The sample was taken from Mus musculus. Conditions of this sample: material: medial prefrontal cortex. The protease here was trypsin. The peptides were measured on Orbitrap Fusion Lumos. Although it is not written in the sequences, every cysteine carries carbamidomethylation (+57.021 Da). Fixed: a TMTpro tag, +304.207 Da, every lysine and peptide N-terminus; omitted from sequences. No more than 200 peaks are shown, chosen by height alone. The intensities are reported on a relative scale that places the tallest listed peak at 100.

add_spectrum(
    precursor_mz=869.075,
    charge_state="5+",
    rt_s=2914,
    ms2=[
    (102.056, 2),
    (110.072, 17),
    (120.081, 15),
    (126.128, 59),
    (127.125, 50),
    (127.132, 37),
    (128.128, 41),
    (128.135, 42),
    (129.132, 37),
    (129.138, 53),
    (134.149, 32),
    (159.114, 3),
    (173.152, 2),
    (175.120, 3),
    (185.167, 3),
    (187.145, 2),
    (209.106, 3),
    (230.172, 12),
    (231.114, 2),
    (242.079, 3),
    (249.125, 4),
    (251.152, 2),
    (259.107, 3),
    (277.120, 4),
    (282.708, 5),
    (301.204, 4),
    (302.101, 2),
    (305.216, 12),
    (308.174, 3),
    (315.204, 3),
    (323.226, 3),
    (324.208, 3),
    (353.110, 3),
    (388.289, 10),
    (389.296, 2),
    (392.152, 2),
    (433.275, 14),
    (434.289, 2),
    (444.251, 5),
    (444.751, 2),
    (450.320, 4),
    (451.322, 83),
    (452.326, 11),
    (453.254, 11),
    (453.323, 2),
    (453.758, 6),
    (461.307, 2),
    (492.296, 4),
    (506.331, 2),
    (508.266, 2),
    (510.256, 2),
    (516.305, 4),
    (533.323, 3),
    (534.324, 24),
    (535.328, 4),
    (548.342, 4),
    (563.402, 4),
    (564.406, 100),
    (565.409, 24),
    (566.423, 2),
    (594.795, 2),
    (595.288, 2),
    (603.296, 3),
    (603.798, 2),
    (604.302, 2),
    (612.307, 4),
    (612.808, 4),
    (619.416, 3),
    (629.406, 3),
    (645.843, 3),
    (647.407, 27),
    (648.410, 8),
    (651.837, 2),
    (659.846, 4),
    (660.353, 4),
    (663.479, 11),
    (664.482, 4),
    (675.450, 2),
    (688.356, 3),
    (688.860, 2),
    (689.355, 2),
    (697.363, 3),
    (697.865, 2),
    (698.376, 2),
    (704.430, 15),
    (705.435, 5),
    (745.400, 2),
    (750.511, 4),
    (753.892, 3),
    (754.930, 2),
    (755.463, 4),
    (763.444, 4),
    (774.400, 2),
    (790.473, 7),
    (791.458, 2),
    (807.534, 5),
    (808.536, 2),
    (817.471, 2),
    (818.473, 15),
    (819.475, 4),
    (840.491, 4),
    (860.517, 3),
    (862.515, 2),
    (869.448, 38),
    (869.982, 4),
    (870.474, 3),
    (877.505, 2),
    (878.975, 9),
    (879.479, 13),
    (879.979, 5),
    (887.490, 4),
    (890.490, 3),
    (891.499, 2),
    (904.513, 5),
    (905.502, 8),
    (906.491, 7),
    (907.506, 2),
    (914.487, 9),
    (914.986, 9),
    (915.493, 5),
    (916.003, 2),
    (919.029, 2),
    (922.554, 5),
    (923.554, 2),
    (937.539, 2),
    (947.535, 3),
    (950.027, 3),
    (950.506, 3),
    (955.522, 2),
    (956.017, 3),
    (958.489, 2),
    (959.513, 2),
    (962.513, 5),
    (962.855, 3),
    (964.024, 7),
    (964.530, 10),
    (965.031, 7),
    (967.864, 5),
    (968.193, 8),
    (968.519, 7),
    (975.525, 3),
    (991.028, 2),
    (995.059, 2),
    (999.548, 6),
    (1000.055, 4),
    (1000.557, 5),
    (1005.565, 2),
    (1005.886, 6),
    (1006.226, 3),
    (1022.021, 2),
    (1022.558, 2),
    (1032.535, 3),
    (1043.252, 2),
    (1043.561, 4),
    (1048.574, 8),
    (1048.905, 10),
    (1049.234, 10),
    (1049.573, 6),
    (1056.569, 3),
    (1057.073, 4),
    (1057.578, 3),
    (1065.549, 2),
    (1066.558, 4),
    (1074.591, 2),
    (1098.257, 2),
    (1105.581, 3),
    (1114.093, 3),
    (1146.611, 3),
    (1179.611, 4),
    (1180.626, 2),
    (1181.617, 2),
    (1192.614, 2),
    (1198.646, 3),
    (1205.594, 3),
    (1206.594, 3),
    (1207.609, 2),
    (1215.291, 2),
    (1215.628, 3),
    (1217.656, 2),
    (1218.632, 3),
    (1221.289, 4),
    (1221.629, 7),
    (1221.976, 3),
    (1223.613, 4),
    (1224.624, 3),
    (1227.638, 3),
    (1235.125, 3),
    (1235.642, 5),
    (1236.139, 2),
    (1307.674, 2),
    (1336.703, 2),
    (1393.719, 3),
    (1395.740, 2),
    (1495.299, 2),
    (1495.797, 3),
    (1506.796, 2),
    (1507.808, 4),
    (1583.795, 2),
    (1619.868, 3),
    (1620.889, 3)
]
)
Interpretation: QTIGNSCGTIGLIHAVANNQDKLEFEDGSVLK, probability 99%
Mods: only the fixed ones | Formula: C170[13C]21H313N45[15N]6O60S | Matched intensity: 73% | Source protein: Ubiquitin carboxyl-terminal hydrolase isozyme L1 (Uchl1, Q9R0P9) | Protein positions: 84-115 | Taxon: Mus musculus | Neutral mass: 4340.339 Da | Order not fixed by the main ion series: G8-T9, N19-D21, F25-E26
Interpreted peaks: immonium E = 102.056 | immonium H = 110.072 | immonium F = 120.081 | reporter ion = 126.128 | reporter ion = 127.125 | reporter ion = 127.132 | reporter ion = 128.128 | reporter ion = 128.135 | reporter ion = 129.132 | reporter ion = 129.138 | reporter ion = 134.149 | internal-HA = 209.106 | internal-EF-CO = 249.125 | internal-IH = 251.152 | internal-GNS = 259.107 | internal-EF = 277.120 | y2++ = 282.708 | internal-EDG = 302.101 | intact tag = 305.216 | internal-HAV = 308.174 | b1 = 433.275 | y1-NH3 = 434.289 | y1 = 451.322 | y1 13C = 452.326 | a2 = 506.331 | b2-H2O = 516.305 | b2 = 534.324 | b2 13C = 535.328 | internal-DK = 548.342 | y2 = 564.406 | y2 13C = 565.409 | a3 = 619.416 | b3-H2O = 629.406 | b3 = 647.407 | b3 13C = 648.410 | y3 = 663.479 | y3 13C = 664.482 | b4 = 704.430 | b4 13C = 705.435 | y4 = 750.511 | a5 = 790.473 | y5 = 807.534 | y5 13C = 808.536 | b5 = 818.473 | b5 13C = 819.475 | a6 = 877.505 | b14++ = 878.975 | b14++ 13C = 879.479 | b14++ 13C2 = 879.979 | b6-H2O = 887.490 | b6 = 905.502 | b15++ = 914.487 | b15++ 13C = 914.986 | b15++ 13C2 = 915.493 | b15++ 13C3 = 916.003 | y6 = 922.554 | y6 13C = 923.554 | b16-NH3++ = 955.522 | b16-NH3++ 13C = 956.017 | b16++ = 964.024 | b16++ 13C = 964.530 | b16++ 13C2 = 965.031 | b22+++ = 967.864 | b22+++ 13C = 968.193 | b22+++ 13C2 = 968.519 | b17-NH3++ = 991.028 | b17++ = 999.548 | b17++ 13C = 1000.055 | b17++ 13C2 = 1000.557 | b23+++ = 1005.565 | b24+++ = 1048.574 | b24+++ 13C = 1048.905 | b24+++ 13C2 = 1049.234 | b24+++ 13C3 = 1049.573 | b18++ = 1056.569 | b18++ 13C = 1057.073 | b18++ 13C2 = 1057.578 | b7 = 1065.549 | y8 = 1198.646 | b9-H2O = 1205.594 | b9-NH3 = 1206.594 | b9 = 1223.613 | b9 13C = 1224.624 | b21++ = 1235.125 | b10 = 1336.703 | b11 = 1393.719 | b12 = 1506.796 | b23++ = 1507.808 | b13 = 1619.868